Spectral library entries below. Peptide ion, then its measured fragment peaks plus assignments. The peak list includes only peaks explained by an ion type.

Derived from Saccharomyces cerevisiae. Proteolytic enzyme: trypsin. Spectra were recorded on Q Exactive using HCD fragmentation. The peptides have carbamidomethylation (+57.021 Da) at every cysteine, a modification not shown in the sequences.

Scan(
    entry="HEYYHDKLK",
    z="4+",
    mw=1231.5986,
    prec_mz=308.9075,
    peakList={86.0972: (44.9, "Imm-L/I"), 102.0557: (3.6, "Imm-E"), 110.0718: (74.7, "Imm-H"), 129.1026: (41.4, "y_1-H2O"), 130.0866: (30.8, "y_1-NH3"), 136.0759: (100.0, "Imm-Y"), 147.1131: (29.1, "y_1"), 186.1363: (12.6, "y_3-NH3++"), 214.1311: (2.9, "y_5+++"), 239.1133: (9.2, "a_2"), 242.1862: (5.1, "y_2-H2O"), 244.1293: (2.9, "int(DK)"), 249.0981: (5.9, "b_2-H2O"), 252.1639: (3.9, "y_4++"), 253.0933: (9.2, "int(HD)"), 260.1971: (16.1, "y_2"), 267.1089: (27.0, "b_2"), 301.1302: (6.2, "int(YH)"), 304.4056: (10.6, "parent-H2O++++"), 304.6523: (5.1, "parent-NH3++++"), 311.6876: (13.9, "y_5-H2O++"), 312.1815: (9.7, "y_5-NH3++"), 320.6929: (29.6, "y_5++"), 357.2128: (3.9, "int(DKL)"), 365.6518: (4.8, "b_5++"), 381.1898: (4.7, "int(HDK)"), 388.2920: (4.0, "y_3"), 393.7151: (3.3, "y_6-NH3++"), 402.2249: (7.5, "y_6++"), 412.1621: (21.5, "b_3-H2O"), 423.1650: (16.4, "b_6++"), 430.1721: (16.8, "b_3"), 487.2141: (2.9, "b_7++"), 494.2757: (3.3, "int(HDKL)"), 503.3245: (7.9, "y_4"), 593.2330: (6.2, "b_4")}
)
Estimated probability: 99%

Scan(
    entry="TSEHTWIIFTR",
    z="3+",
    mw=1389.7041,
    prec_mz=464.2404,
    peakList={110.0717: (19.4, "Imm-H"), 120.0811: (34.6, "Imm-F"), 159.0918: (16.4, "Imm-W"), 161.0922: (11.6, "a_2"), 175.1191: (26.0, "y_1"), 276.1669: (18.6, "y_2"), 423.2351: (100.0, "y_3"), 455.1871: (8.6, "b_4"), 536.3193: (87.5, "y_4"), 538.2240: (9.8, "b_5-H2O"), 556.2349: (13.6, "b_5"), 645.3365: (11.2, "y_10++"), 649.4030: (23.5, "y_5"), 724.3049: (17.9, "b_6-H2O"), 742.3150: (26.1, "b_6"), 835.4842: (10.6, "y_6"), 855.3978: (16.3, "b_7"), 936.5275: (15.2, "y_7")}
)
Estimated probability: 99%

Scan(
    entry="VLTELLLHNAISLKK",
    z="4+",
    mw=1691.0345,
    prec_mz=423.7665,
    peakList={129.1024: (75.7, "y_1-H2O"), 130.0864: (15.3, "y_1-NH3"), 147.1133: (25.8, "y_1"), 185.1651: (100.0, "a_2"), 213.1602: (29.1, "b_2"), 275.2084: (17.2, "y_2"), 344.1802: (16.5, "int(LTE)"), 364.2344: (14.3, "int(LLH)"), 455.7789: (27.0, "y_8++"), 475.3249: (28.9, "y_4"), 512.3208: (32.8, "y_9++"), 568.8600: (46.1, "y_10++"), 625.4041: (88.2, "y_11++"), 680.9155: (14.8, "y_12-H2O++"), 689.9250: (33.4, "y_12++"), 740.4493: (23.0, "y_13++"), 740.9489: (23.3, "y_13++ 13C"), 773.4933: (26.8, "y_7"), 910.5461: (26.3, "y_8")}
)
Estimated probability: 99%